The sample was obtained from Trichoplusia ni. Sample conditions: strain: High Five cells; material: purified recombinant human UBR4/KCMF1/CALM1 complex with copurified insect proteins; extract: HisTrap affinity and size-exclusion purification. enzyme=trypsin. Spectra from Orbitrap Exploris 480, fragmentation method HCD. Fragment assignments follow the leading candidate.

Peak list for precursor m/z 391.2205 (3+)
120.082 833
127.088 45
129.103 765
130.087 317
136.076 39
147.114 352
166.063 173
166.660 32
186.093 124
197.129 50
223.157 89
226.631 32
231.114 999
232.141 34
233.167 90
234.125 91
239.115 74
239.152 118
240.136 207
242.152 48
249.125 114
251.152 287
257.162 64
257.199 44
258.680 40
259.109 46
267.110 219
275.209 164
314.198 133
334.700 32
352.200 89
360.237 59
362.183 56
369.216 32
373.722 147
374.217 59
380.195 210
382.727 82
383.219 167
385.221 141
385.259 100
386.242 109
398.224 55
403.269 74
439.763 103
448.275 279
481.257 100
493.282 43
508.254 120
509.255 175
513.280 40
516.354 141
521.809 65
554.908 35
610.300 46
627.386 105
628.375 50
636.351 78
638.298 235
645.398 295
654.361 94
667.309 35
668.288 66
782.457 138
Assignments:
| m/z | ion |
|---|---|
| 147.114 | y1 |
| 275.209 | y2 |
| 403.269 | y3 |
| 516.354 | y4 |
| 258.680 | y4++ |
| 645.398 | y5 |
| 782.457 | y6 |
| 448.275 | y7++ |
| 521.809 | y8++ |
| 513.280 | b8++ |
| 129.103 | y1-H2O |
| 130.087 | y1-NH3 |
| 257.199 | y2-H2O |
| 385.259 | y3-H2O |
| 386.242 | y3-NH3 |
| 627.386 | y5-H2O |
| 628.375 | y5-NH3 |
| 314.198 | y5-H2O++ |
| 382.727 | y6-H2O++ |
| 383.219 | y6-NH3++ |
| 439.763 | y7-NH3++ |
| 259.109 | b2-H2O |
| 509.255 | b4-H2O |
| 638.298 | b5-H2O |
| 249.125 | a2 |
| 385.221 | prec-H2O+++ |
| 223.157 | internal IH-CO |
| 239.115 | internal HE-CO |
| 242.152 | internal IQ |
| 251.152 | internal IH |
| 257.162 | internal QK |
| 267.110 | internal HE |
| 362.183 | internal IHE-H2O |
| 380.195 | internal IHE |
| 398.224 | internal FIH |
| 493.282 | internal IHEI |
| 508.254 | internal HEIQ |
| 120.082 | imm(F) |
Possible sequences: {"EFIHEIQKK": "99%"}
Modified residues: none | Mass error: -0.0 ppm | Intensity explained: 69% | Bond coverage: 8 of 8 | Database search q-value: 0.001 | From protein: Unconventional myosin-Va isoform X1 (LOC113499869, A0A7E5W6V9) | Residues the ladder does not order: none